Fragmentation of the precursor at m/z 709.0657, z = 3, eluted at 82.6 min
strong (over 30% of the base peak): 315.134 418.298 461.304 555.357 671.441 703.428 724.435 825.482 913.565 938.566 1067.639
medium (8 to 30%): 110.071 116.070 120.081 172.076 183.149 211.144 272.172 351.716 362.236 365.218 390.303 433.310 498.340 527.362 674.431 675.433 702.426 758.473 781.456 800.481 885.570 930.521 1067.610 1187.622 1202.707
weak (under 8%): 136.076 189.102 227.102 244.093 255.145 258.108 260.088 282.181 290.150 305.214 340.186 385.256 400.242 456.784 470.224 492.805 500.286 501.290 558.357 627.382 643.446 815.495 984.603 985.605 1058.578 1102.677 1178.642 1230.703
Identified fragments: 255.145 -> y2-NH3, 260.088 -> int SGD, 272.172 -> y2, 305.214 -> intact tag, 340.186 -> int PEL, 362.236 -> b1, 385.256 -> y3, 433.310 -> a2, 461.304 -> b2, 470.224 -> int PLSGD, 498.340 -> y4, 558.357 -> b3, 627.382 -> y5, 643.446 -> a4, 671.441 -> b4, 724.435 -> y6, 758.473 -> b5, 815.495 -> b6, 825.482 -> y7, 930.521 -> b7, 938.566 -> y8, 1058.578 -> b8, 1067.610 -> y9, 1178.642 -> y10-NH3, 1187.622 -> b9
Peptide call: [+304.2071]-GVPLSGDQEITPELLPR
How sure: secure, 99%
Close rivals: none in contention
Mods: a TMTpro tag on the N-terminus | Chemical formula: C88[13C]7H158N22[15N]2O30 | Bonds covered: 15 of 16 | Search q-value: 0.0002 | Organism: Rattus norvegicus | Measured neutral mass: 2124.175 Da | Stretches of unproven order: P16-R17

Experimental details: Sample from Rattus norvegicus. Conditions of this sample: material: hippocampus; time: aged (70 weeks old at start); tmt mix: ethanol gavage and water gavage rats; fraction: 20. Digestion enzyme: trypsin. The peptides were measured on Q Exactive HF.